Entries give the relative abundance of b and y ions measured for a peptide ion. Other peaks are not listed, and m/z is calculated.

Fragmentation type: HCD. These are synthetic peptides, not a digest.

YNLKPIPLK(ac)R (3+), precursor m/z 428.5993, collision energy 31
[175.119,15] y1+
[278.114,18] b2+
[278.184,29] y4++
[308.676,1] b5++
[345.224,18] y2+
[391.198,4] b3+
[447.300,5] y7++
[458.309,39] y3+
[519.293,1] b4+
[555.361,100] y4+
[616.345,9] b5+
[668.445,2] y5+
[729.429,6] b6+
[765.498,44] y6+

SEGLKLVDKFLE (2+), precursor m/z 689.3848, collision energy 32
[148.060,85] y1+
[217.082,66] b2+
[261.145,68] y2+
[274.103,100] b3+
[387.187,32] b4+
[408.213,10] y3+
[485.782,5] b9++
[496.295,12] y8++
[515.282,12] b5+
[536.308,22] y4+
[552.837,5] y9++
[559.316,76] b10++
[581.348,32] y10++
[615.858,88] b11++
[628.366,39] b6+
[645.869,5] y11++
[651.335,22] y5+
[727.435,39] b7+
[750.403,24] y6+
[842.462,37] b8+
[863.487,32] y7+
[970.557,27] b9+
[991.582,27] y8+
[1104.666,2] y9+
[1117.625,32] b10+
[1161.688,10] y10+

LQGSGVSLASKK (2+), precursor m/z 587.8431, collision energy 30
[147.113,6] y1+
[242.150,40] b2+
[275.208,3] y2+
[299.171,5] b3+
[362.240,5] y3+
[386.203,2] b4+
[433.277,6] y4+
[467.272,5] y10++
[531.301,17] y11++
[546.361,3] y5+
[633.393,11] y6+
[732.461,3] y7+
[789.483,10] y8+
[876.515,8] y9+
[933.536,100] y10+
[1061.595,2] y11+

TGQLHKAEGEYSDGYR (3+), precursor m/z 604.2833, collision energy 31
[159.076,17] b2+
[175.119,9] y1+
[287.135,31] b3+
[299.135,1] y5++
[338.182,1] y2+
[368.709,8] b7++
[380.667,10] y6++
[395.204,60] y3+
[400.219,6] b4+
[433.230,10] b8++
[461.741,6] b9++
[510.231,37] y4+
[526.262,19] b10++
[537.278,11] b5+
[597.263,100] y5+
[607.794,6] b11++
[637.786,29] y11++
[665.373,8] b6+
[706.315,64] y12++
[708.823,5] b13++
[736.410,5] b7+
[760.326,67] y6+
[762.857,31] y13++
[818.866,8] b15++
[826.887,4] y14++
[855.398,15] y15++
[865.453,8] b8+
[889.369,13] y7+
[922.474,4] b9+
[946.390,38] y8+
[1051.517,12] b10+
[1075.433,13] y9+
[1146.470,29] y10+
[1274.565,9] y11+

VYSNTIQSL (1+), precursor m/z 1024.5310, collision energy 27
[132.102,8] y1+
[219.134,3] y2+
[263.139,26] b2+
[347.193,49] y3+
[350.171,14] b3+
[460.277,13] y4+
[464.214,18] b4+
[565.262,100] b5+
[678.346,73] b6+
[762.399,10] y7+
[806.404,30] b7+
[893.436,14] b8+
[925.463,1] y8+

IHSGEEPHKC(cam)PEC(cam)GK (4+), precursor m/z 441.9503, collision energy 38
[147.113,34] y1+
[204.134,45] y2+
[251.150,95] b2+
[295.634,10] y5++
[338.182,10] b3+
[364.165,100] y3+
[371.504,19] y9+++
[439.697,14] y7++
[493.208,18] y4+
[508.226,72] y8++
[524.246,20] b5+
[551.237,8] y14+++
[556.752,42] y9++
[590.260,70] y5+
[653.289,8] b6+
[714.306,10] y12++
[750.291,41] y6+
[878.386,44] y7+
[1015.445,10] y8+

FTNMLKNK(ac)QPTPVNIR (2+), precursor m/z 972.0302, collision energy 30
[175.119,15] y1+
[249.123,2] b2+
[288.203,3] y2+
[363.166,27] b3+
[402.246,9] y3+
[494.207,16] b4+
[598.367,37] y5+
[607.291,11] b5+
[668.888,18] y11++
[699.415,8] y6+
[725.430,13] y12++
[735.386,2] b6+
[790.951,4] y13++
[796.468,100] y7+
[847.972,12] y14++
[849.429,9] b7+
[898.496,5] y15++
[924.526,33] y8+
[1019.534,14] b8+
[1094.632,31] y9+
[1147.593,21] b9+
[1208.675,71] y10+
[1336.770,36] y11+
[1449.854,17] y12+

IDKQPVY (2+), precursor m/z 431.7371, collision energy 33
[182.081,100] y1+
[229.118,21] b2+
[243.140,4] b4++
[281.150,18] y2+
[291.666,11] b5++
[357.213,24] b3+
[378.202,83] y3+
[485.272,91] b4+
[506.261,8] y4+
[582.325,29] b5+
[634.356,12] y5+
[681.393,7] b6+
[749.383,24] y6+

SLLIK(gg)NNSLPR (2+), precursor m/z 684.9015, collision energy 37
[175.119,29] y1+
[201.123,68] b2+
[272.172,37] y2+
[314.207,27] b3+
[385.256,7] y3+
[471.759,5] y7++
[472.288,13] y4+
[528.301,6] y8++
[586.331,14] y5+
[700.374,61] y6+
[942.512,100] y7+
[1055.596,53] y8+
[1168.680,28] y9+

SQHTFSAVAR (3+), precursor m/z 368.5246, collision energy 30
[173.116,3] y3++
[175.119,53] y1+
[216.098,3] b2+
[246.156,84] y2+
[345.224,100] y3+
[353.157,18] b3+
[416.262,73] y4+
[454.204,17] b4+
[503.294,71] y5+
[601.273,3] b5+
[650.362,8] y6+
[688.305,4] b6+
[751.410,12] y7+
[759.342,3] b7+